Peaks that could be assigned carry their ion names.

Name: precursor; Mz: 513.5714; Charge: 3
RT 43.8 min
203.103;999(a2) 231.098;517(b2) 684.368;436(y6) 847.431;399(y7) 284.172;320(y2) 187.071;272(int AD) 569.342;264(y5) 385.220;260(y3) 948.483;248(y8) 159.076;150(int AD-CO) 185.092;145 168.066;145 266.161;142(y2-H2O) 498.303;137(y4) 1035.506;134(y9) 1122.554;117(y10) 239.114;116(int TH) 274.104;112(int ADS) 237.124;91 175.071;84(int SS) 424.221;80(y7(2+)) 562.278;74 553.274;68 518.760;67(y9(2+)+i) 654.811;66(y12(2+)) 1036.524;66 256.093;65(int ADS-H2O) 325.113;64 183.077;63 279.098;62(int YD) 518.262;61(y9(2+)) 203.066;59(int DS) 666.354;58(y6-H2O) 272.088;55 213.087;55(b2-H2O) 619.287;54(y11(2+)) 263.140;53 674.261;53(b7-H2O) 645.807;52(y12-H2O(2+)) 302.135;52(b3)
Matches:
1. TEADSSTYDALTHK, confident
Modifications: none
Calculated monoisotopic mass: 1537.6896 Da
Error: +1.8 ppm
Bonds covered: 11 of 13
Organism: Ramazzottius varieornatus
Precursor neutral mass: 1537.692 Da
Residues the ladder does not order: T1-E2, H13-K14

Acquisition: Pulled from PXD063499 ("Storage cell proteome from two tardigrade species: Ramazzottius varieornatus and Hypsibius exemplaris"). Species listed for the study: Ramazzottius varieornatus and Hypsibius exemplaris. Experimental condition: material: storage cells; treatment: starved 48 h. For digestion, trypsin was used. Spectra were recorded on Orbitrap Exploris 480 using HCD fragmentation.